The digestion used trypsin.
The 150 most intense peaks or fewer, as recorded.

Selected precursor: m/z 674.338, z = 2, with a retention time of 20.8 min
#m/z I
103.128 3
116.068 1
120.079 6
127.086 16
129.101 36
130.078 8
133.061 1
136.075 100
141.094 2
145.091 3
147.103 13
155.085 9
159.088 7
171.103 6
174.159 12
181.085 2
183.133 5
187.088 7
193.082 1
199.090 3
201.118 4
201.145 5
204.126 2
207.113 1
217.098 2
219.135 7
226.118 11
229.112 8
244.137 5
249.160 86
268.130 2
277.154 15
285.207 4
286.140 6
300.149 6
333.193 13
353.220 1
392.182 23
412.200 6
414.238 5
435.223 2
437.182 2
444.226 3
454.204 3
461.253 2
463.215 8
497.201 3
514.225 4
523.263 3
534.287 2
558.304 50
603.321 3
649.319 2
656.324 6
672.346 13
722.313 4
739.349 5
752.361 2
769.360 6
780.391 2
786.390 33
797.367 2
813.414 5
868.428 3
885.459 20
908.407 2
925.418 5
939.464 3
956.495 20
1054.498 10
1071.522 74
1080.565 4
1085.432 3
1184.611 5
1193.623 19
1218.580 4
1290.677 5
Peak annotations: y2 at 333.19; y3 at 461.25; y4 at 558.30; y5 at 672.35; y6 at 786.39; y7 at 885.46; y8 at 956.50; y9 at 1071.52; y10 at 1184.61; b2 at 277.15; b3 at 392.18; b4 at 463.22; y3-NH3 at 444.23; y6-NH3 at 769.36; y7-NH3 at 868.43; y8-NH3 at 939.46; y9-NH3 at 1054.50; a2 at 249.16; a4 at 435.22; int(PQ) at 226.12; int(DAV) at 286.14; int(PQW) at 412.20; int(NNPQ) at 454.20; Imm-Y at 136.08
Possible identities:
#1 YIDAVNNPQWK 0.99
Mods: none | Elemental formula: C62H90N16O18 | Calculated mass: 1346.6619 Da | Precursor neutral mass: 1346.661 Da | Order taken from the database: W10-K11